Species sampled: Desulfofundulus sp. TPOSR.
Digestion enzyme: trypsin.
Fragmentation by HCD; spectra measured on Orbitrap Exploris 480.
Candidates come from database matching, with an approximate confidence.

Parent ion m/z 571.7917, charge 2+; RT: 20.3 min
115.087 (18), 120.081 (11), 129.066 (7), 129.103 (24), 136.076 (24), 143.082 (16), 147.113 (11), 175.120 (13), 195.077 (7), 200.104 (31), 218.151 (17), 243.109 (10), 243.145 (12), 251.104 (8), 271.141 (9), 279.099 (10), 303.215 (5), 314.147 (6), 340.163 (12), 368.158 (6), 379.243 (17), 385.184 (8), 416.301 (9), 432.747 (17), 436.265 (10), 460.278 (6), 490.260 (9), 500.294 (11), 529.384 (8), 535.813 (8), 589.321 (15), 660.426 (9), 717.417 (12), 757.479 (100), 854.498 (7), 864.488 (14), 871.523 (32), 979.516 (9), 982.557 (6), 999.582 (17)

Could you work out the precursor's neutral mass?
1141.569 Da, found by subtracting 1.00728 from the m/z and multiplying the difference by 2.

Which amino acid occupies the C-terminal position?
It is lysine (K).

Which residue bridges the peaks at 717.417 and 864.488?
For a gap of 147.071, the match is phenylalanine (F), with residue mass 147.068.

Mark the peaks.
147.113 y1 +K, 218.151 y2 +A, 460.278 y4 +IE, 589.321 y5 +E, 717.417 y6 +K, 864.488 y7 +F, 432.747 y7²⁺, 979.516 y8 +D, 490.260 y8²⁺, 279.099 b2 +YD, 129.103 y1-H2O, 251.104 a2, 120.081 Imm-F, 136.076 Imm-Y

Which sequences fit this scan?
YDFKEIEAK
Confidence: 0.99